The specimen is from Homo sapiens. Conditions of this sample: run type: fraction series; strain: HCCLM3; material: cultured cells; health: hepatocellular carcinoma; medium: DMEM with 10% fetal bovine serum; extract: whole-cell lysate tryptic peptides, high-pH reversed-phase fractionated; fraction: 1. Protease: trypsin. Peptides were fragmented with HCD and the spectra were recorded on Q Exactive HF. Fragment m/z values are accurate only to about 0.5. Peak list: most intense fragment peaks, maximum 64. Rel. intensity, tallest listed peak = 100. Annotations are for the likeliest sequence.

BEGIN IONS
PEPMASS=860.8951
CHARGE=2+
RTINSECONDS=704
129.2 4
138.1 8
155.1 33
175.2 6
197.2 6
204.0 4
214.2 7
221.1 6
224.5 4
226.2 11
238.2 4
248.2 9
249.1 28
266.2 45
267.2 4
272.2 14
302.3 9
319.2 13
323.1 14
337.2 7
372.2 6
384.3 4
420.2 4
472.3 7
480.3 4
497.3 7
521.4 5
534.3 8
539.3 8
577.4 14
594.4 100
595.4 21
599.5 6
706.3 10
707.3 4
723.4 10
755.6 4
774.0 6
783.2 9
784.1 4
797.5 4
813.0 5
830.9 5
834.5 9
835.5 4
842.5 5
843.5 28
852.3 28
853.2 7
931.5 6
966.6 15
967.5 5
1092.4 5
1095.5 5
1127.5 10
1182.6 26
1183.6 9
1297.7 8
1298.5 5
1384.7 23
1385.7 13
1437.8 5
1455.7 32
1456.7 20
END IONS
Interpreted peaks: 175.2 = y(1) +R, 272.2 = y(2) +P, 497.3 = y(4) +PK, 594.4 = y(5) +P, 723.4 = y(6) +E, 966.6 = y(8) +NE, 1095.5 = y(9) +E, 1182.6 = y(10) +S, 1297.7 = y(11) +D, 1384.7 = y(12) +S, 1455.7 = y(13) +A, 266.2 = b(2) +HQ, 337.2 = b(3) +A, 539.3 = b(5) +SD, 1127.5 = b(10), 480.3 = y(4)-NH3, 577.4 = y(5)-NH3, 706.3 = y(6)-NH3, 834.5 = y(7)-H2O, 1437.8 = y(13)-H2O, 248.2 = b(2)-H2O, 249.1 = b(2)-NH3, 319.2 = b(3)-H2O, 238.2 = a(2), 595.4 = y(5) M+1, 707.3 = y(6)-NH3 M+1, 967.5 = y(8) M+1, 1183.6 = y(10) M+1, 1298.5 = y(11) M+1, 1385.7 = y(12) M+1, 1456.7 = y(13) M+1
Best candidate: HQASDSENEEPPKPR
Probability correct: 0.99
Modifications: none
Chemical formula: C70H109N23O28
Calculated monoisotopic mass: 1719.7812 Da
Precursor mass error: -3.2 ppm
Matched intensity: 64%
Backbone bonds with an ion: 11 of 14
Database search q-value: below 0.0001
From protein: Protein IWS1 homolog (IWS1, Q96ST2)
Residues the ladder does not order: H1-Q2, N8-E9, P12-K13